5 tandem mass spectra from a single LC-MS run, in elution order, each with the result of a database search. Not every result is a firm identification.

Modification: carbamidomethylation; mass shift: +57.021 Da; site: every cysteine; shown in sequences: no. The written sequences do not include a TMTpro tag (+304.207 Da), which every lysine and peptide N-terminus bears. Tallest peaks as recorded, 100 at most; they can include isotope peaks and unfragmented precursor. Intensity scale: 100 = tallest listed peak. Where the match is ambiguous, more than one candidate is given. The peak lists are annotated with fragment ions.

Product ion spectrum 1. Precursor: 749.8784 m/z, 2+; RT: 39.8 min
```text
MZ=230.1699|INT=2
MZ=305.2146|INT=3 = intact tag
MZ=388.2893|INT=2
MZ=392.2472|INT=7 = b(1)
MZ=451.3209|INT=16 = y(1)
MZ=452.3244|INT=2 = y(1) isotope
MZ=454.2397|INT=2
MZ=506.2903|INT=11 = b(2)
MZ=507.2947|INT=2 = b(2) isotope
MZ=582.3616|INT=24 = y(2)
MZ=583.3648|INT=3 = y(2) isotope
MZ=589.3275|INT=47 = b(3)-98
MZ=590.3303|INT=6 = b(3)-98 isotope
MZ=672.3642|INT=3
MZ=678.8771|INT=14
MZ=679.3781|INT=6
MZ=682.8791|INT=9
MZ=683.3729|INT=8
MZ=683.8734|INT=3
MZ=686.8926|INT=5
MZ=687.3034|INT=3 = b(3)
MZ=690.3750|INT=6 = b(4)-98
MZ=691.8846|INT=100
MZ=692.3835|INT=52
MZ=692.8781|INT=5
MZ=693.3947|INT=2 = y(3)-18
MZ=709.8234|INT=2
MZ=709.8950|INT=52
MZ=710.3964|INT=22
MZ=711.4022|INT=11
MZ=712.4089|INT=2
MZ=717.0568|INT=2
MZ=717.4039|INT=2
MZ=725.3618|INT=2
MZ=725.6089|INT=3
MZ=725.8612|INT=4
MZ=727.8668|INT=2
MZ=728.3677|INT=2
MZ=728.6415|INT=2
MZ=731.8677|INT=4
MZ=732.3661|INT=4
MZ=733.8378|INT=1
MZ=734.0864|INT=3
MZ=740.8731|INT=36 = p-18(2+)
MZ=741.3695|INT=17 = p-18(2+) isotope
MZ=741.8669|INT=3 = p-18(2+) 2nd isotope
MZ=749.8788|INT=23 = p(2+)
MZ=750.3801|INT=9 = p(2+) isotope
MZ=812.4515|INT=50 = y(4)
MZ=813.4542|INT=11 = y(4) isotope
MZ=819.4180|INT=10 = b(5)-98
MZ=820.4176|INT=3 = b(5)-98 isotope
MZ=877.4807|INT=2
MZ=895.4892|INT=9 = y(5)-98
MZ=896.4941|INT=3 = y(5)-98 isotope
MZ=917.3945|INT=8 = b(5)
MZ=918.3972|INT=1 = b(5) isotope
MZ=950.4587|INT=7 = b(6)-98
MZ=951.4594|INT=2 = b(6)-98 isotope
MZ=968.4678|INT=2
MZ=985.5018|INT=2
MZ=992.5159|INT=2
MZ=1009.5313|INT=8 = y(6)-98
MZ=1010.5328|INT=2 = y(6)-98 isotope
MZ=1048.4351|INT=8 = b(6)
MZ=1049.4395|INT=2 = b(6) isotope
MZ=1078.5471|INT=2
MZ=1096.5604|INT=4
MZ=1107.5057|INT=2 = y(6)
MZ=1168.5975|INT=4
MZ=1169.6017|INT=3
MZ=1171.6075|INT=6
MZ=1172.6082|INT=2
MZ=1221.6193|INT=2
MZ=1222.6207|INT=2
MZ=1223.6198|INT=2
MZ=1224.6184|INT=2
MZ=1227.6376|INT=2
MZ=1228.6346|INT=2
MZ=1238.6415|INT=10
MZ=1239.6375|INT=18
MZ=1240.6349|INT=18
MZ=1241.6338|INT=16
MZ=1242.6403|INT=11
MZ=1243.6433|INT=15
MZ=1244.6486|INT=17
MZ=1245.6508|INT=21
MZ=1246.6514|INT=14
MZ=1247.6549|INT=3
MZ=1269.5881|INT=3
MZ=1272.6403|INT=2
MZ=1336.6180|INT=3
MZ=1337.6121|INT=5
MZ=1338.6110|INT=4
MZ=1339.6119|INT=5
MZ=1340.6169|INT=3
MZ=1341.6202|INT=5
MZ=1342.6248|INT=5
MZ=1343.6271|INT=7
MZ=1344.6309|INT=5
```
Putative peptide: SNT(+79.97)TEMK
Confidence in the match: probable, 95%
Alternatives: none
Modifications: phosphorylation on T3 | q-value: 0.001 | Protein match: Major facilitator superfamily-related transporter, putative (PF3D7_0614300, C6KSY4) | Location: 32-38

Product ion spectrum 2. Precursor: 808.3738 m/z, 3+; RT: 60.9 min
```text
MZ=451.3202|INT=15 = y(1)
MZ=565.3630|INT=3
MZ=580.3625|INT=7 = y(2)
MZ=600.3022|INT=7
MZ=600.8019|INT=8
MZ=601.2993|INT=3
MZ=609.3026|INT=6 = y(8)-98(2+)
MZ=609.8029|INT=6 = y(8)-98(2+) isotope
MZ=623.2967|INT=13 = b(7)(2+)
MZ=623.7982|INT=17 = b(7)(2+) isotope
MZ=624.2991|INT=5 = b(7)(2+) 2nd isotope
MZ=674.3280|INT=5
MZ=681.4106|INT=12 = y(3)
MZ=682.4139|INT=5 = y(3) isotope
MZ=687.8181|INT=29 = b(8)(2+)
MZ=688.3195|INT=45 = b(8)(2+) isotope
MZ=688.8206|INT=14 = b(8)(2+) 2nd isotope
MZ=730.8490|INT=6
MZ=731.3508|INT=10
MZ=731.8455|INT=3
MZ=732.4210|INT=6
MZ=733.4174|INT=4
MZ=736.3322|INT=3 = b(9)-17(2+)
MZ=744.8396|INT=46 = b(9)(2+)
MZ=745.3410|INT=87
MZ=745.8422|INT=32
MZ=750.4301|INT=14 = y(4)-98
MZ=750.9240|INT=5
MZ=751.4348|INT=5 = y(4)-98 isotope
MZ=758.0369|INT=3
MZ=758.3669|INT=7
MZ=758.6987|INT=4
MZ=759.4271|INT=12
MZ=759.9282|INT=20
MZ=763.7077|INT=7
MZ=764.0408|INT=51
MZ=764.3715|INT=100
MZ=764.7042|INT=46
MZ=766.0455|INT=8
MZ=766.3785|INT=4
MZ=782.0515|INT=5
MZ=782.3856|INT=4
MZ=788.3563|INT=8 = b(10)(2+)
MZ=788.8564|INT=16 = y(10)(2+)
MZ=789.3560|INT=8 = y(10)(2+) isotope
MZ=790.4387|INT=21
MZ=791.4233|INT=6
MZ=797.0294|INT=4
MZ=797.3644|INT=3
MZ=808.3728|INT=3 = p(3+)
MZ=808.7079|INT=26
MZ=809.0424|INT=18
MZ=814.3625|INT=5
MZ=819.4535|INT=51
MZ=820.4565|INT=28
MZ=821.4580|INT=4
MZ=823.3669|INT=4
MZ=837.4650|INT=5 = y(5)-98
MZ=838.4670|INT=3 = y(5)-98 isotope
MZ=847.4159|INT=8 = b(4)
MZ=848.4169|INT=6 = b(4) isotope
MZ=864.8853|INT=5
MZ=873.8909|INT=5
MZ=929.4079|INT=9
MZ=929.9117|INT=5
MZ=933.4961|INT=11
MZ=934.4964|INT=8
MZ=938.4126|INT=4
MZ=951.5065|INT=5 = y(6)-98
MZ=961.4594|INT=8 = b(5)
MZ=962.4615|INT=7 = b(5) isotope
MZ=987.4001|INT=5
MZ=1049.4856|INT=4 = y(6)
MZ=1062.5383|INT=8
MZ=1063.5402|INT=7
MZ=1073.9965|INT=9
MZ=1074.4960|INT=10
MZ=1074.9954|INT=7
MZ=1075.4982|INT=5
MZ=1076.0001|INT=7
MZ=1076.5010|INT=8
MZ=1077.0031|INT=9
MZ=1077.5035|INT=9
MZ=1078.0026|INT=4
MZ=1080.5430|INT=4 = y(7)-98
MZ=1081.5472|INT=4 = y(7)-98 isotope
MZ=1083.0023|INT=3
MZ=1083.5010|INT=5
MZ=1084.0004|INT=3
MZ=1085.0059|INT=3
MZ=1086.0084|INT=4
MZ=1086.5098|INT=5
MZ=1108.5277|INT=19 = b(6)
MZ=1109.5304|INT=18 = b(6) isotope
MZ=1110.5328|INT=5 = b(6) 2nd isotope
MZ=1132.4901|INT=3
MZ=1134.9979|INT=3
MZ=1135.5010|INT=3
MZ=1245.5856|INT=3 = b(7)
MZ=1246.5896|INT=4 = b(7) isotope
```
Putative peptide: YSYENFHENSS(+79.97)TEK
Confidence in the match: probable, 95%
Alternatives: none
Modifications: phosphorylation on S11 | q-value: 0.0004 | Protein match: CTP synthase (PF3D7_1410200, Q8ILZ3) | Location: 387-400

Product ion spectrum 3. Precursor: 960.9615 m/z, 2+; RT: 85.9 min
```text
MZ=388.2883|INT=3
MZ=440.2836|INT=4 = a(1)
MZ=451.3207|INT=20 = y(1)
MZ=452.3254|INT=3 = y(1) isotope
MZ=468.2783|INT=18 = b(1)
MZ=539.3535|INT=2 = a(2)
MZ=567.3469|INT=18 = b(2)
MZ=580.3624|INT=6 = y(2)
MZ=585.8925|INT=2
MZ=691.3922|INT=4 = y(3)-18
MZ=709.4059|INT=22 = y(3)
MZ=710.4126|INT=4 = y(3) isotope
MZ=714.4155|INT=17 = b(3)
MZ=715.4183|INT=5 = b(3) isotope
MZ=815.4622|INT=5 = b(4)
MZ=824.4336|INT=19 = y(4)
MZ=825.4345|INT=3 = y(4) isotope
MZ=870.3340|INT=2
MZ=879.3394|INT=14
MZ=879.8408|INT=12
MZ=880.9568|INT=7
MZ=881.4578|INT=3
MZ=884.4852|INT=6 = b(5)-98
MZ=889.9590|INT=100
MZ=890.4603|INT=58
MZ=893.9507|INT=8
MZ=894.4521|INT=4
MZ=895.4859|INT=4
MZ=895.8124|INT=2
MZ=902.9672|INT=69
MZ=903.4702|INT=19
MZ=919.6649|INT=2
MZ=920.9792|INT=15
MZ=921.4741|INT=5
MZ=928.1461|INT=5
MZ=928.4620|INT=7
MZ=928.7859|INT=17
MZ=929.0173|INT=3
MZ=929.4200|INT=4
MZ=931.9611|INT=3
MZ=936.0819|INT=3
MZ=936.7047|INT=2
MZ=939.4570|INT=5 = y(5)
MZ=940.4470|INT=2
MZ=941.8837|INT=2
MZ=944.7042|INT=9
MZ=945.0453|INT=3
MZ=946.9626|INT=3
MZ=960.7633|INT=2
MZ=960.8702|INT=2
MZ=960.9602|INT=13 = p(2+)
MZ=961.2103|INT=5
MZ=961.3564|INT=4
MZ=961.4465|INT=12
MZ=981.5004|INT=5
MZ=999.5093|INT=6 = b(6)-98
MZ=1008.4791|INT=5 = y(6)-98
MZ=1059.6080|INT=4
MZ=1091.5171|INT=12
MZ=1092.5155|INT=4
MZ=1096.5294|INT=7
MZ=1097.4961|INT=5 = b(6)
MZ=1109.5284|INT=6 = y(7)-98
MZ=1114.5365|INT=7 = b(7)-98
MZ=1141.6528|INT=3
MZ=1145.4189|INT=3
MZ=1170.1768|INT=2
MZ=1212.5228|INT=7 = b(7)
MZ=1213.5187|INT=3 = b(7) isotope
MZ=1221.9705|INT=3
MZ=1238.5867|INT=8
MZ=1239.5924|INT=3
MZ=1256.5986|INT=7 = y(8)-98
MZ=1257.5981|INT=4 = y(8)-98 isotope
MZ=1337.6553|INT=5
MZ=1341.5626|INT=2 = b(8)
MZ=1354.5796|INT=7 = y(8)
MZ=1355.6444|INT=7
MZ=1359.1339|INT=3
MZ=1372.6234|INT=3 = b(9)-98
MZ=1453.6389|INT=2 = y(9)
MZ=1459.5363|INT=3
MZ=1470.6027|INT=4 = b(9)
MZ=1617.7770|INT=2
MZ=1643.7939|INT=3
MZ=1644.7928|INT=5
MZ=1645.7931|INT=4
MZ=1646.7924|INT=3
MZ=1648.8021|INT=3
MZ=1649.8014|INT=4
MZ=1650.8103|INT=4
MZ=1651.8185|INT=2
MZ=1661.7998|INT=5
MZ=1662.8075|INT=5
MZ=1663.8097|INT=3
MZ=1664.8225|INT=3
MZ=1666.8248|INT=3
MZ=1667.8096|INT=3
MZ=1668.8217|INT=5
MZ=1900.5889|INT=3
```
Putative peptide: YVFTS(+79.97)DDEEK
Confidence in the match: secure, 99%
Alternatives: none
Modifications: phosphorylation on S5 | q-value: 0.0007 | Protein match: Uncharacterized protein (PF3D7_1448300, Q8IKZ0) | Location: 505-514

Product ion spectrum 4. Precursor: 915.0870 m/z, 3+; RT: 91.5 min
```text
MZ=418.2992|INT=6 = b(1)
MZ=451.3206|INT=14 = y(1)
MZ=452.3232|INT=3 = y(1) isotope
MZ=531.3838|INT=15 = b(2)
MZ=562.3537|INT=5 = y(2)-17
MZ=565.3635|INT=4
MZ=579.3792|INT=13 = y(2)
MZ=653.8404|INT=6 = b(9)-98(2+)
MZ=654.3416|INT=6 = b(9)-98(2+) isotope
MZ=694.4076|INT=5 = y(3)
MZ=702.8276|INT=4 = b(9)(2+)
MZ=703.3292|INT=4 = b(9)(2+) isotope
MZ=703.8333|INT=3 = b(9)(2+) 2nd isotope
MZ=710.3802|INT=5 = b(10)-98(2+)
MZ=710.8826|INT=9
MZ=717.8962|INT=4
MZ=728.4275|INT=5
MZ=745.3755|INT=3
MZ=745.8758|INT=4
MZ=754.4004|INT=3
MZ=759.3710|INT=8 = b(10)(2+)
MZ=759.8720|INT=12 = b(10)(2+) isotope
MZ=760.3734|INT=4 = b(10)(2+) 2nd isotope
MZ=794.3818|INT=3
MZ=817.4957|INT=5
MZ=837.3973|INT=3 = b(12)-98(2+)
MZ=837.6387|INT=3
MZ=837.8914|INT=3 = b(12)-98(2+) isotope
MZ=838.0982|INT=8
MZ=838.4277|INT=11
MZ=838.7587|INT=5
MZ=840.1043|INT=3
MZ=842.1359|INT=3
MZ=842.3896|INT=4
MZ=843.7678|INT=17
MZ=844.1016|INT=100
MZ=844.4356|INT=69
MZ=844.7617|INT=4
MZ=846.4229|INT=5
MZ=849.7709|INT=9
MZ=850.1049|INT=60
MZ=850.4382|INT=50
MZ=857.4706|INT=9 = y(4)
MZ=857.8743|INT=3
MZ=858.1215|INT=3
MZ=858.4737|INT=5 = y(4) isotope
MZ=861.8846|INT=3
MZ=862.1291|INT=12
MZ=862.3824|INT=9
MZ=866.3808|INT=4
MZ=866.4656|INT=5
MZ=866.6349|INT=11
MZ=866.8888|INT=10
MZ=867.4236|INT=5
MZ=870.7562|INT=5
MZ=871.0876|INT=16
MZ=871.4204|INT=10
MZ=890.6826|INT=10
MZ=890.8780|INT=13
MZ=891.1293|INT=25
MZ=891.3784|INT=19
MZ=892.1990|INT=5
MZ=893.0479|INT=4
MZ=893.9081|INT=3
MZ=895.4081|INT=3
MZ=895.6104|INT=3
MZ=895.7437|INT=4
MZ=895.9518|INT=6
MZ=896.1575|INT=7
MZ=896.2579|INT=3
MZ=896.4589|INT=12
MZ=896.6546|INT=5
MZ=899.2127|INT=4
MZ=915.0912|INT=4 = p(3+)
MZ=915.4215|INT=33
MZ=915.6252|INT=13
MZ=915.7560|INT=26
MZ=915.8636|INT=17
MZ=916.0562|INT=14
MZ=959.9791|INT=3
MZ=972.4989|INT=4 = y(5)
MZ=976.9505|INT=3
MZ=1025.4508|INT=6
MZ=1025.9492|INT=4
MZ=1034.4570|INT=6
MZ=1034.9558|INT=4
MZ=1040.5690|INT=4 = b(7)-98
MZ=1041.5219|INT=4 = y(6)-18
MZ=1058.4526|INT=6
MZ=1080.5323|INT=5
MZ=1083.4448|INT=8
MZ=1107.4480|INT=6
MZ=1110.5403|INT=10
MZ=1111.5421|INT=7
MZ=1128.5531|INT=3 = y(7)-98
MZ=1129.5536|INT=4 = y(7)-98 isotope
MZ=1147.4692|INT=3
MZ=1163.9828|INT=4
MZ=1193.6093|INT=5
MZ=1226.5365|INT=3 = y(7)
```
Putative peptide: IIPNNS(+79.97)DEHLS(+79.97)SDYDQK
Confidence in the match: uncertain, 50%
Alternatives: IIPNNS(+79.97)DEHLSS(+79.97)DYDQK (uncertain, 45%)
Too few site-determining ions to place the modification firmly.
Protein match: Basal complex protein BCP1 (PF3D7_1436200, Q8ILA2) | Location: 788-804

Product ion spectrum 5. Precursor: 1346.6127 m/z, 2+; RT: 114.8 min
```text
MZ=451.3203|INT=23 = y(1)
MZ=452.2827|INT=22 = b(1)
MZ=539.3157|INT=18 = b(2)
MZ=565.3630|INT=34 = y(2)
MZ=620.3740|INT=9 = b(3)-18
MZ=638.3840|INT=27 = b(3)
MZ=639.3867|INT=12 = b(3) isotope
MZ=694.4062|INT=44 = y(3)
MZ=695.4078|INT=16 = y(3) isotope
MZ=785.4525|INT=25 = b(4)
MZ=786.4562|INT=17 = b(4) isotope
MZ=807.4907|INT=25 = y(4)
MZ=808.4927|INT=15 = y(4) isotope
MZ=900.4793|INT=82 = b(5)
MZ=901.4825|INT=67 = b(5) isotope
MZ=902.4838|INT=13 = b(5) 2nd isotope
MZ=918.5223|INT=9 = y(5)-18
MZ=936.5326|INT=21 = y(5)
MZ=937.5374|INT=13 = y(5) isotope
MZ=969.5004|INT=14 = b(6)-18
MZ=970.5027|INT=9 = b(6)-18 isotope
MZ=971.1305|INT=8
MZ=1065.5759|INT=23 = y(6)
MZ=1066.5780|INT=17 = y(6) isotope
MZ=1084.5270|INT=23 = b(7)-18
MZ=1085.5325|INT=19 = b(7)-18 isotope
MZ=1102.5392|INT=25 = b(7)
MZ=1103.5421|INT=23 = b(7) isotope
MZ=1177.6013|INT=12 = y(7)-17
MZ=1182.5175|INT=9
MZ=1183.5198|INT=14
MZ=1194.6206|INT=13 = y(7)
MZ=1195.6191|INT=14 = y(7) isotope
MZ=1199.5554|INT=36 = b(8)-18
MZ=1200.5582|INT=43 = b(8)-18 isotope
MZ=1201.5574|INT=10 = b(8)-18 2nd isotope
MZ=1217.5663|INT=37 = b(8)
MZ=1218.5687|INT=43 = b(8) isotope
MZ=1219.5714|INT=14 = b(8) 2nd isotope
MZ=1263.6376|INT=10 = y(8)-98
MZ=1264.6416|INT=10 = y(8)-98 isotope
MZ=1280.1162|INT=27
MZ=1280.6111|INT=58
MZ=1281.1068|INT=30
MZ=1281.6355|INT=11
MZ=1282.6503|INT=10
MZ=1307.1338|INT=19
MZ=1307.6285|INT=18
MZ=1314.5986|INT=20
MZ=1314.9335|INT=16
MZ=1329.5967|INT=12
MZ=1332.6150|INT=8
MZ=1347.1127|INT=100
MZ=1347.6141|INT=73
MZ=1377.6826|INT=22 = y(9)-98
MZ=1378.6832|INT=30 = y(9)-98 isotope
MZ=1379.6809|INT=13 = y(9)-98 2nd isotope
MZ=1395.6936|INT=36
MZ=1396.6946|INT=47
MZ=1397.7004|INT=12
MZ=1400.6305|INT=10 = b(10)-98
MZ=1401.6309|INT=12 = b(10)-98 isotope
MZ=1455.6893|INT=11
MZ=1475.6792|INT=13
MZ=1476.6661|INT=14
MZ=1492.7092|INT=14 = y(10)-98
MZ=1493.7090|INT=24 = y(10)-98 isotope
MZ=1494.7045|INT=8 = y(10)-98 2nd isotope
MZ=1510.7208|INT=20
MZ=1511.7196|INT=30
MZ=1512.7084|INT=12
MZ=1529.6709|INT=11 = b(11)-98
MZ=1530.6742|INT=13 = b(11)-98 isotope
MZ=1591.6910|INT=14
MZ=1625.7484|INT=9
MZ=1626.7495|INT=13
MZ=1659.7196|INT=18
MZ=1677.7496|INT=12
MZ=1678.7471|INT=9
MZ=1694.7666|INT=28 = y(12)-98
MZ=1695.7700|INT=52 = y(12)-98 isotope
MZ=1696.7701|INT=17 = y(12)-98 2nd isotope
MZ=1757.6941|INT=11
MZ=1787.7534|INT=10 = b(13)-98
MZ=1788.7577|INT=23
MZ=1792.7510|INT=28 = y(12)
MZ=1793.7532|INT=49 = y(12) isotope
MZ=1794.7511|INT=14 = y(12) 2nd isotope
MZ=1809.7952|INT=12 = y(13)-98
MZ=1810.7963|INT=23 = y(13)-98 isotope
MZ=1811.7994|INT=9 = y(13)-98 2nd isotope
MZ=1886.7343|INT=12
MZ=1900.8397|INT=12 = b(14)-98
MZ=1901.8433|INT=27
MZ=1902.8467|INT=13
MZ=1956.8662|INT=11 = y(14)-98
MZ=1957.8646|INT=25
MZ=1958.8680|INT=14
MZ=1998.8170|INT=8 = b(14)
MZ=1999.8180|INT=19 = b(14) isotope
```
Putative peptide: FSVFDSDDNS(+79.97)EEEIENK
Confidence in the match: secure, 99%
Alternatives: none
Modifications: phosphorylation on S10 | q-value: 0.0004 | Protein match: Uncharacterized protein (PF3D7_1445700, Q8IL16) | Location: 15-31

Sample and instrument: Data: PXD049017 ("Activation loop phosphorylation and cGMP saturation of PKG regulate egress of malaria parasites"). In terms of species, the sample is from Plasmodium falciparum 3D7. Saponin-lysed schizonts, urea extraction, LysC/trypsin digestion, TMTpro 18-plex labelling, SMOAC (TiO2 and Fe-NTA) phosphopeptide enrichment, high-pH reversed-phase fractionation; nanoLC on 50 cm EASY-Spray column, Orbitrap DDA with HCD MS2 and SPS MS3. The protease used was trypsin. Data were collected with CID fragmentation on Orbitrap Eclipse.